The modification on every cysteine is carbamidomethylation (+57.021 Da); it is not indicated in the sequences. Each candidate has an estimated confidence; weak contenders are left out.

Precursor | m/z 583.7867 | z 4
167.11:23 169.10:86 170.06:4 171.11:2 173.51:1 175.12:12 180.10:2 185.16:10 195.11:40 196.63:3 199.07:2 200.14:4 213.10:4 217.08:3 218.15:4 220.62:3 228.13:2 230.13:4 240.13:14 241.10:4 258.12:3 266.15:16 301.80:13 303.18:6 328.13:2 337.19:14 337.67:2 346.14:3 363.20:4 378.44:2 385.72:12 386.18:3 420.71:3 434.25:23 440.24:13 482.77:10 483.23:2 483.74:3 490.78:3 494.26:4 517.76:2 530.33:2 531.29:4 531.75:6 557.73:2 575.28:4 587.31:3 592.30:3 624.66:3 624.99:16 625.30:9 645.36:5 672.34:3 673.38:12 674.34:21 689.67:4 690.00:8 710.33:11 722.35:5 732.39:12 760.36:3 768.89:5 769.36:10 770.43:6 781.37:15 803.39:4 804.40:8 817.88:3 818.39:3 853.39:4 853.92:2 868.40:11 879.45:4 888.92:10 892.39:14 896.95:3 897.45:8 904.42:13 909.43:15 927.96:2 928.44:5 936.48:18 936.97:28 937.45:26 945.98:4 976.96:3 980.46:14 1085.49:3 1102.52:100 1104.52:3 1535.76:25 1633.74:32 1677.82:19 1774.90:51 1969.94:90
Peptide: APPPPPAAPPRT(ph)PTTESFHQR
Confidence: 0.80
Alternative assignments: APPPPPAAPPRTPT(ph)TESFHQR (0.05)
Too few site-determining ions to place the modification firmly.
Source protein: SH3 domain-containing protein (SMACR_07376, A0A8S8ZRZ9); Position in protein: 718-738; Protein's organism: Sordaria macrospora; Precursor neutral mass: 2331.118 Da
Identified fragments (first sequence): 175.12 = y1, 303.18 = y2, 440.24 = y3, 220.62 = y3^2+, 587.31 = y4, 674.34 = y5, 337.67 = y5^2+, 803.39 = y6, 904.42 = y7, 1102.52 = y9, 1633.74 = y13, 1969.94 = y17, 689.67 = y18^3+, 169.10 = b2, 266.15 = b3, 363.20 = b4, 1085.49 = y9-17, 1535.76 = y13-98, 1677.82 = y15-98, 1774.90 = y16-98, 928.44 = y16-17^2+, 936.48 = y17-98^2+, 976.96 = y17-17^2+, 195.11 = int. PP, 199.07 = int. ES-18, 217.08 = int. ES, 240.13 = int. PAA, 337.19 = int. PPAA, 531.29 = int. PPPPAA

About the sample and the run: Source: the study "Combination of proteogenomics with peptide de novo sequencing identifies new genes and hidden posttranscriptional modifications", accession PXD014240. Taxonomy: Sordaria macrospora. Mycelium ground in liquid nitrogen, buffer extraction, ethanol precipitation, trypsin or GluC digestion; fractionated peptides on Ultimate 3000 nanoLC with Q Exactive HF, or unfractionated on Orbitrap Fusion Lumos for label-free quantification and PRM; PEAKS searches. The sample: strain: R19027 (wild type); genotype: wild type; genome: PRJNA391581; material: mycelium; time: 7 days; medium: BMM liquid medium; method: trypsin digestion, pH 8. Digestion: trypsin.